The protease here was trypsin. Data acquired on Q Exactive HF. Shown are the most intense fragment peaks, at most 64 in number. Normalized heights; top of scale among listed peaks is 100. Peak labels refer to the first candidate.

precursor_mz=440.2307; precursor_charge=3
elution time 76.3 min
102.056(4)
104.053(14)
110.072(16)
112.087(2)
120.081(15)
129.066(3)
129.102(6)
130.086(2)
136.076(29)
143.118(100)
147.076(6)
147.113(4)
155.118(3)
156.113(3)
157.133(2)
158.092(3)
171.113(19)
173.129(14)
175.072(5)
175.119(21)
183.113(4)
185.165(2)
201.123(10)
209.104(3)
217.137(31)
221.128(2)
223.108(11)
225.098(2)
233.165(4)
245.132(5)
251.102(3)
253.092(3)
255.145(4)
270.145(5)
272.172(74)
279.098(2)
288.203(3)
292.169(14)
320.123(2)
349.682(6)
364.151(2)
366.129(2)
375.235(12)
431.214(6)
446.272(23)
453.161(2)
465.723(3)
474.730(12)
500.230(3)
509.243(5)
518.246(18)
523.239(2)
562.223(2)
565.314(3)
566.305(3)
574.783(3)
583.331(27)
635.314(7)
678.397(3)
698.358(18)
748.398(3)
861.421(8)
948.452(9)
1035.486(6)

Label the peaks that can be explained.
175.119 -> y1 +R; 288.203 -> y2 +I; 375.235 -> y3 +S; 446.272 -> y4 +A; 583.331 -> y5 +H; 292.169 -> y5^2+; 698.358 -> y6 +D; 349.682 -> y6^2+; 861.421 -> y7 +Y; 431.214 -> y7^2+; 948.452 -> y8 +S; 474.730 -> y8^2+; 1035.486 -> y9 +S; 518.246 -> y9^2+; 574.783 -> y10^2+ +L; 171.113 -> b2 +GI; 158.092 -> y1-NH3; 565.314 -> y5-H2O; 566.305 -> y5-NH3; 465.723 -> y8-H2O^2+; 509.243 -> y9-H2O^2+; 143.118 -> a2; 147.076 -> int. SS-CO; 173.129 -> int. LS-CO; 175.072 -> int. SS; 183.113 -> int. LS-H2O; 201.123 -> int. LS; 209.104 -> int. HA; 223.108 -> int. SY-CO; 225.098 -> int. DH-CO; 251.102 -> int. SY; 253.092 -> int. DH; 279.098 -> int. YD; 366.129 -> int. SYD; 453.161 -> int. SSYD; 110.072 -> immonium H; 112.087 -> immonium R-NH3; 136.076 -> immonium Y

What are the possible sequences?
GILSSYDHASIR, very high, 99%

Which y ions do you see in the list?
y1, y2, y3, y4, y5, y6, y7, y8, y9 and y10.

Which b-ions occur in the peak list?
b2.

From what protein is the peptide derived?
Cytochrome c domain-containing protein (LOC100796742, I1K146), residues 83 to 94; the same sequence is also encoded elsewhere (other genes: 4).

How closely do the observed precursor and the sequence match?
The theoretical m/z is 440.2298, which gives an error of +1.9 ppm.